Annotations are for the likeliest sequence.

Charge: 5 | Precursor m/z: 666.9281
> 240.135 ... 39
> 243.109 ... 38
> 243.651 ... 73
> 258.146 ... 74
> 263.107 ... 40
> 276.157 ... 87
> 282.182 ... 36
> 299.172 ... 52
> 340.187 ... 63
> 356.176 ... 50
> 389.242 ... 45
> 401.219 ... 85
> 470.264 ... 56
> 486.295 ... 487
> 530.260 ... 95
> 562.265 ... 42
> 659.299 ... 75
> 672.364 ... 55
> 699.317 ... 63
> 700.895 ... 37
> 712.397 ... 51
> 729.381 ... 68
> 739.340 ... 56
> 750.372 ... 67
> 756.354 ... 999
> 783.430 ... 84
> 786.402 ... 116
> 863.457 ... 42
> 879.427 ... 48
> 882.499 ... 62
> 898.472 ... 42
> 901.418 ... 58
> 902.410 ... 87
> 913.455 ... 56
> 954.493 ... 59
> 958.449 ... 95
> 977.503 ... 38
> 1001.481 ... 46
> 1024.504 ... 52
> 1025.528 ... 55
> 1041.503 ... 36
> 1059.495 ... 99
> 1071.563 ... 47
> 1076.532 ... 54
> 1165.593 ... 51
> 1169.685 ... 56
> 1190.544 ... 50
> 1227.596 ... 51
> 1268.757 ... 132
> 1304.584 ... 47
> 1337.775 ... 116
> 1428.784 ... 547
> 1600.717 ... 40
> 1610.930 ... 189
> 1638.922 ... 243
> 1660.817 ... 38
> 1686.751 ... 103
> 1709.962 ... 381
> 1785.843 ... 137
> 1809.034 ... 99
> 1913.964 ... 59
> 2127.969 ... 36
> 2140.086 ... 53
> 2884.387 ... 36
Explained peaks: 276.157 y2 +EK | 389.242 y3 +L | 486.295 y4 +P | 243.651 y4²⁺ | 672.364 y6 +GE | 729.381 y7 +G | 786.402 y8 +G | 901.418 y9 +D | 958.449 y10 +G | 1059.495 y11 +T | 530.260 y11²⁺ | 1190.544 y12 +M | 1304.584 y13 +N | 2127.969 y19 | 299.172 b3 +NLA | 977.503 b9 | 258.146 y2-H2O | 1041.503 y11-H2O | 340.187 b6-NH3²⁺ | 356.176 int AFH
Peptide: NLAFHLSGHILHSIYWHNMTGDGGGEPLEK, 90%
Mods: none
Elemental formula: C150H220N42O43S
Explained intensity: 27%
Bonds covered: 14 of 29
From protein: Superoxide dismutase (sodF1, A0ABY3Z643)
Protein positions: 65-94
Taxon: Streptomyces rimosus
Precursor neutral mass: 3329.604 Da
Residues whose order the peaks leave open: N1-A3, F4-H9, H12-H17, G25-E26, E29-K30

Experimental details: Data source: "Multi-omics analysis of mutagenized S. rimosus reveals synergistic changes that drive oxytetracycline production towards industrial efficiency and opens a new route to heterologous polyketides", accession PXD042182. The biological source of the sample is Streptomyces rimosus subsp. rimosus. Conditions of this sample: material: cells. Protease: trypsin. Analysis was carried out on Q Exactive HF. Where isotope peaks gave a fragment's charge, it was converted to its singly charged m/z.